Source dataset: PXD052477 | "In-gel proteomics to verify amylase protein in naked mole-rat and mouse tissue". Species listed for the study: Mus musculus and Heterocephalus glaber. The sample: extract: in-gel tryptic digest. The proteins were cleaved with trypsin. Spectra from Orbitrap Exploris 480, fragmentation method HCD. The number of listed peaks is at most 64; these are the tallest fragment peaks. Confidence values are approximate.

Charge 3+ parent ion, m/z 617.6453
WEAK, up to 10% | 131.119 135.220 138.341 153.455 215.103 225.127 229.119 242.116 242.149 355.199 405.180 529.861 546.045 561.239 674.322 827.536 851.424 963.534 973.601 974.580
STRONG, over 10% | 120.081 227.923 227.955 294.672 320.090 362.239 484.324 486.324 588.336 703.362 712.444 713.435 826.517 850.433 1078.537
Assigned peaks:
m/z 362.239: y3
m/z 588.336: y5
m/z 294.672: y5²⁺
m/z 703.362: y6
m/z 850.433: y7
m/z 963.534: y8
m/z 1078.537: y9
m/z 242.149: b2
m/z 561.239: b5
m/z 674.322: b6
m/z 225.127: b2-NH3
m/z 320.090: internal DM(ox)G
m/z 355.199: internal PEK
m/z 120.081: immonium F
Putative IDs:
1. LQDM(ox)GLVDLFDPEKSK, 99%
Modifications: oxidation on M4
Theoretical neutral mass: 1849.9132 Da
Neutral mass: 1849.914 Da
Residues the ladder does not order: L1-Q2, D3-G5, P12-E13, K14-K16